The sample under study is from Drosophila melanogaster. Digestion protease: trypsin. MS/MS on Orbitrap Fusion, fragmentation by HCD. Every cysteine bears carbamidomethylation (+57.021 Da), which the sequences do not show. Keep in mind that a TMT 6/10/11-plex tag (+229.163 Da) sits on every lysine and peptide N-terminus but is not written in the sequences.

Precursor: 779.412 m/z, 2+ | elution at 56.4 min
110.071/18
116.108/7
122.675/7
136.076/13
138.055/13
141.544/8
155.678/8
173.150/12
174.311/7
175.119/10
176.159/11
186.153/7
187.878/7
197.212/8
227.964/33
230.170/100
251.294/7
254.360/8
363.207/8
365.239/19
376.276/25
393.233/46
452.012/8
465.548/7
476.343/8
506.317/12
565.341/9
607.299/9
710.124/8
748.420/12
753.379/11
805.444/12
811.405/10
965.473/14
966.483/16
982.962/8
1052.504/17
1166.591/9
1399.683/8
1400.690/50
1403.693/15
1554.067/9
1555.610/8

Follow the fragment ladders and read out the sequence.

The neutral mass calculated from the precursor m/z 779.412 and charge 2+ is 1556.809 Da.

Here is the y series, read from the C-terminus and starting from water plus a proton (19.018):
y1 376.276: +357.258 = K(+229.16)
y? 748.420: +372.144 = maybe W + W
y? 805.444: +57.024 = G
y? 965.473: +160.029 = C(+57.02)
y? 1052.504: +87.031 = S
Beyond the last y ion, up to the whole peptide (MH+): 505.31 = possibly L/I + Y, after taking off the terminal +229.16 (order not shown)

The b ladder begins at 1.007 (a proton) and is read from the N-terminus:
b1 393.233: +392.226 = Y with the terminal +229.16
b2 506.317: +113.084 = L/I
b4 753.379: +247.062 = possibly C(+57.02) + S (order not shown)

Together the steps give YLSCG<gap 372.144>K, with each open stretch written as its mass. L = Leu or Ile.

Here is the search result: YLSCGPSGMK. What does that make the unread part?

372.144: PSGM, 372.147 by calculation
Whole peptide: calculated 1556.810 Da, measured 1556.809.

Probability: 0.99
Ions assigned:
y1	376.276
y5	748.420
y6	805.444
y7	965.473
y8	1052.504
b1	393.233
b2	506.317
b4	753.379
a1	365.239
imm Y	136.076
whole tag	230.170
y7 13C	966.483